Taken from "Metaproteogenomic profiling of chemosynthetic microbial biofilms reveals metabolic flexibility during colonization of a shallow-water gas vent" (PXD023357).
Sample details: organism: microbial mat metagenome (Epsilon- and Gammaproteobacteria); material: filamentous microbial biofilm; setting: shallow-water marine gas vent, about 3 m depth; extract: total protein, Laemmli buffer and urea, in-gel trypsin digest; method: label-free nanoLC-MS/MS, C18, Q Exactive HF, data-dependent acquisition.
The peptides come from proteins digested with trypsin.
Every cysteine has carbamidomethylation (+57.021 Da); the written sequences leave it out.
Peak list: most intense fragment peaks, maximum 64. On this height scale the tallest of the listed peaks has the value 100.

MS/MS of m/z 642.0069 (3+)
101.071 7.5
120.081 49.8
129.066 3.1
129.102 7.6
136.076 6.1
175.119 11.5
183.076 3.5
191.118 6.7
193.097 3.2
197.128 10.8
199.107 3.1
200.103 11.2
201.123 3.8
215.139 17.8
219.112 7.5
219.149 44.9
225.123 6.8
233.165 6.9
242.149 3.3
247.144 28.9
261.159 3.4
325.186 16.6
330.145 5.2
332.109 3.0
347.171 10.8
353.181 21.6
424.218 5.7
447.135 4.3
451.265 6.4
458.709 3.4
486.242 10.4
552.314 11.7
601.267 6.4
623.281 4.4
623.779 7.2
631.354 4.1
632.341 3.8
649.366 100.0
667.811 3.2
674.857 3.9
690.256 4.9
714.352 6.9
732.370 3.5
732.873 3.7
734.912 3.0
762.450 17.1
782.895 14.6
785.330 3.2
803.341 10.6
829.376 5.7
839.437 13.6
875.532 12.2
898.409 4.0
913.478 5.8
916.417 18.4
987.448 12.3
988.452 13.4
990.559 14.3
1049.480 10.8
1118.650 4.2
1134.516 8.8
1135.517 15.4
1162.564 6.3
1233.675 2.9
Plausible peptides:
  VFITDDDKELLPSYLR, very strong
Formula: C88H138N20O28 | Theoretical neutral mass: 1922.9989 Da | Cleavages seen: 9 of 15
Peak labels: {"imm(F)": 120.08, "a2": 219.15, "b2": 247.14, "y13 2+": 782.90, "y8": 990.56, "y14 2+": 839.44, "y1": 175.12, "y3": 451.27, "imm(Y)": 136.08, "internal TDDD": 447.14, "y9": 1118.65, "y11 2+": 674.86, "y12 2+ iso1": 732.87, "y12 2+": 732.37, "internal TDD": 332.11, "y10": 1233.68}